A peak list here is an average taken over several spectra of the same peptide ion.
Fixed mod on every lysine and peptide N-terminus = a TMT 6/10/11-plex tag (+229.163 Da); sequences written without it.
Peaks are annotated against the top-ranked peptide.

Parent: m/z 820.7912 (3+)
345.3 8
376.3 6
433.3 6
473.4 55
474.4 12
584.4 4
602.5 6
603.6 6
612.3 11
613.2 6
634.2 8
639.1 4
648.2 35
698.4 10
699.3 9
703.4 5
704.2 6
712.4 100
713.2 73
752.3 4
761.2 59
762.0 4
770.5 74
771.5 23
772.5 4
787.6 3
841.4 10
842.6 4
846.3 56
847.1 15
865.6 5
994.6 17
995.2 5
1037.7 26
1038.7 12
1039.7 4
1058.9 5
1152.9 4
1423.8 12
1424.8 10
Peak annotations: 345.3 is b1+, 376.3 is y1+, 433.3 is b3++, 473.4 is y2+, 474.4 is y2+ 13C, 584.4 is y3-H2O+, 602.5 is y3+, 612.3 is b7++, 639.1 is b8-H2O++, 648.2 is b8++, 703.4 is b9-H2O++, 712.4 is b9++, 761.2 is b10++, 770.5 is y5+, 771.5 is y5+ 13C, 841.4 is y6+, 842.6 is y6+ 13C, 846.3 is b12++, 865.6 is b3+, 994.6 is b15++, 1037.7 is y8+, 1038.7 is y8+ 13C, 1058.9 is y16++, 1423.8 is b9+, 1424.8 is b9+ 13C
Best candidate: DYKPSSSAEPVAPAEPK [high]
Formula: C102[13C]12H181N22[15N]3O34
Share of listed intensity explained: 78%
Backbone bonds with an ion: 11 of 16
Stretches of unproven order: Y2-K3, P4-S7, P13-A14

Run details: The sample was taken from Zea mays. Ion dissociation was performed by CID. Fragment masses are of low resolution, good to about 0.5 m/z.